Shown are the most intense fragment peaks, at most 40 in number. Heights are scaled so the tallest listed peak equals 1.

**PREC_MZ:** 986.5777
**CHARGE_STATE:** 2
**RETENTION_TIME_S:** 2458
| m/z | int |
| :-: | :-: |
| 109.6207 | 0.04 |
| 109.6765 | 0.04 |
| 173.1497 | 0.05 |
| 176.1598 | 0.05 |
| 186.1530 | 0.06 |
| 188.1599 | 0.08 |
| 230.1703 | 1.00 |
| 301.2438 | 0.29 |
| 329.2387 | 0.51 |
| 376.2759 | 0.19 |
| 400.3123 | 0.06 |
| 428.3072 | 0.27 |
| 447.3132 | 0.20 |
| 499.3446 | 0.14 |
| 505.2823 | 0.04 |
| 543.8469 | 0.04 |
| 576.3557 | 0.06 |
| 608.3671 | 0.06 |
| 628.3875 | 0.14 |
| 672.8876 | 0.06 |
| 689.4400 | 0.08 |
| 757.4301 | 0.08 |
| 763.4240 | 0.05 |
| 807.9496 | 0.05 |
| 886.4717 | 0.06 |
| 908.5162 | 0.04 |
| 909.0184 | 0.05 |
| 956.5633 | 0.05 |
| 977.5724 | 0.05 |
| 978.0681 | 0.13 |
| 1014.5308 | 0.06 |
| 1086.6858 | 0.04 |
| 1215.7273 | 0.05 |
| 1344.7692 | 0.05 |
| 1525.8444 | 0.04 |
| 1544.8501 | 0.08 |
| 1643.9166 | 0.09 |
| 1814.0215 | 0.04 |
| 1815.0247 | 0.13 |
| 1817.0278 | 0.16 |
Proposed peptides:
1. (+229.16)-VVAEEEQLRLEAK(+229.16) - confident
Share of listed intensity explained: 81%; Order not shown by the fragments: L8-R9
Assigned peaks:
230.17,cleaved tag
301.24,a(1)
329.24,b(1)
376.28,y(1)
400.31,a(2)
428.31,b(2)
447.31,y(2)
499.34,b(3)
543.85,y(7)^2
576.36,y(3)
608.37,y(8)^2
628.39,b(4)
672.89,y(9)^2
689.44,y(4)
757.43,b(5)
763.42,b(11)^2
886.47,b(6)
977.57,parent-H2O^2
978.07,parent-NH3^2
1014.53,b(7)
1086.69,y(7)
1215.73,y(8)
1344.77,y(9)
1525.84,b(11)
1544.85,y(11)
1643.92,y(12)

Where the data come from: Source organism: Mus musculus. Recorded for this sample: strain: C57BL/6 background; material: tibialis anterior muscle; health: mixed: healthy and Duchenne muscular dystrophy models; time: 16 weeks of age; multiplexed genotypes: wild type, mdx, mdx52 (3 mice each); fraction: IEF fraction 48. Protease: trypsin. The measurements used Q Exactive as the mass spectrometer and HCD for fragmentation.